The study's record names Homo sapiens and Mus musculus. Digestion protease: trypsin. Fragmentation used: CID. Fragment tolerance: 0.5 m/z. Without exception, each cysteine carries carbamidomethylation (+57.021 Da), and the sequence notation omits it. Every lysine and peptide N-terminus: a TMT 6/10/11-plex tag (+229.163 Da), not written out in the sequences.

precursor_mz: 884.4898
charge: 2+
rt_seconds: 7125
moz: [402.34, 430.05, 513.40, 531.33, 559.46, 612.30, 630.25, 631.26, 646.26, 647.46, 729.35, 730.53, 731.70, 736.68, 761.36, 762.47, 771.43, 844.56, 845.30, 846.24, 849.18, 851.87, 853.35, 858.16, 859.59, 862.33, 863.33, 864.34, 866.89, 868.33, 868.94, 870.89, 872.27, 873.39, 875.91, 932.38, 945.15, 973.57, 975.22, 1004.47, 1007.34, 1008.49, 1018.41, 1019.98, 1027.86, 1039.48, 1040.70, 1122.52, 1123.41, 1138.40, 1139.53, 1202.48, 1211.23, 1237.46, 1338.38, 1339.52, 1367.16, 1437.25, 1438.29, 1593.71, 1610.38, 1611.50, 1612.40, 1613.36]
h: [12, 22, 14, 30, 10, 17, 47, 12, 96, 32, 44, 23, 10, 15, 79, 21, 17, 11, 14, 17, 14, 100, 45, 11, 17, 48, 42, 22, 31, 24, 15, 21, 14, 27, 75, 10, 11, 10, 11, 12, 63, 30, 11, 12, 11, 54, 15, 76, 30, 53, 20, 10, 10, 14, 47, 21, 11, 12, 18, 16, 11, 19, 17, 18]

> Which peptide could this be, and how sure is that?
* TVTVVYDDSTGLIR (very high)

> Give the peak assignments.
- 402.34: a2
- 430.05: b2
- 513.40: b3-H2O
- 531.33: b3
- 559.46: y5
- 612.30: b4-H2O
- 630.25: b4
- 631.26: b4+i
- 646.26: y6
- 729.35: b5
- 730.53: b5+i
- 761.36: y7
- 762.47: y7+i
- 1007.34: b7
- 1008.49: b7+i
- 1039.48: y9
- 1122.52: b8
- 1123.41: b8+i
- 1138.40: y10
- 1139.53: y10+i
- 1237.46: y11
- 1338.38: y12
- 1339.52: y12+i
- 1593.71: b13

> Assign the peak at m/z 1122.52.
Identity of m/z 1122.52: b8 - the first 8 residues (TVTVVYDD), charge 1+.

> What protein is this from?
Glutamate receptor ionotropic, kainate 2 (GRIK2, Q13002, Homo sapiens), residues 171 to 184; number of other genes with the same peptide: 1.